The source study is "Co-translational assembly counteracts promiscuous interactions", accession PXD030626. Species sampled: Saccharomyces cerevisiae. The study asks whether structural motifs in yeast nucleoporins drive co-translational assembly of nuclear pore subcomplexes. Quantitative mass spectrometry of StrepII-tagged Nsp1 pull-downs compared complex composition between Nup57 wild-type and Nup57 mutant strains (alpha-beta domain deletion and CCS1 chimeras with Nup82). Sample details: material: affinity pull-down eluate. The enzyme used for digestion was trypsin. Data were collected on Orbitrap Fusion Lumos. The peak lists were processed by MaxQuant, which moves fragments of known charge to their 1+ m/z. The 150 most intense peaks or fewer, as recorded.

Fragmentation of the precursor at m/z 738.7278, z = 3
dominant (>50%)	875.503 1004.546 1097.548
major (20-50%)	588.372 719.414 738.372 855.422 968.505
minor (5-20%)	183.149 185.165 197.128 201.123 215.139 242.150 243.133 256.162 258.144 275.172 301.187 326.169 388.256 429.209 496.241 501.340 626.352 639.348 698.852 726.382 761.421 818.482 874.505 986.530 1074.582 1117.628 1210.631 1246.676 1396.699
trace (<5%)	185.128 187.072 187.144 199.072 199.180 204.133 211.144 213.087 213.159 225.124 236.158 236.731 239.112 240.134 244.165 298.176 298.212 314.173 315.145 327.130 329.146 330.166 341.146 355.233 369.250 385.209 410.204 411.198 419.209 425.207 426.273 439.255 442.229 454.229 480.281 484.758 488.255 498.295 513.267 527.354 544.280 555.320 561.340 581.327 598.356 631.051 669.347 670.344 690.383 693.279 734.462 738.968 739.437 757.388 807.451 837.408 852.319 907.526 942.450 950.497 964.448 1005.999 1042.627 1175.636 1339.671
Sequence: KGNEPLSEIEIEGVMSLLQK [confident, 99%]
Mods: none
Calculated monoisotopic mass: 2213.1613 Da
Precursor mass error: +0.1 ppm
Share of listed intensity explained: 68%
Bond coverage: 14 of 19
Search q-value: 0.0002
Organism: Saccharomyces cerevisiae
Precursor neutral mass: 2213.162 Da
Residues whose order the peaks leave open: K1-E4, P5-L6, Q19-K20
Peak identities:
mz,ion
183.149,internal-PL-CO
187.072,internal-EG
201.123,internal-LS
211.144,internal-PL
215.139,internal-EI-CO
225.124,internal-EI-H2O
242.150,internal-LQ
243.133,internal-EI
258.144,y2-NH3
275.172,y2
298.176,internal-PLS
330.166,internal-LSE
341.146,internal-NEP
355.233,internal-LLQ
388.256,y3
411.198,b4-H2O
419.209,b8-H2O++
429.209,b4
454.229,internal-NEPL
484.758,b9++
501.340,y4
588.372,y5
639.348,b6
669.347,internal-PLSEIE
670.344,b12++
698.852,b13++
719.414,y6
726.382,b7
818.482,y7
837.408,b8-H2O
855.422,b8
875.503,y8
950.497,b9-H2O
968.505,b9
986.530,y9-H2O
1004.546,y9
1097.548,b10
1117.628,y10
1210.631,b11
1246.676,y11
1339.671,b12
1396.699,b13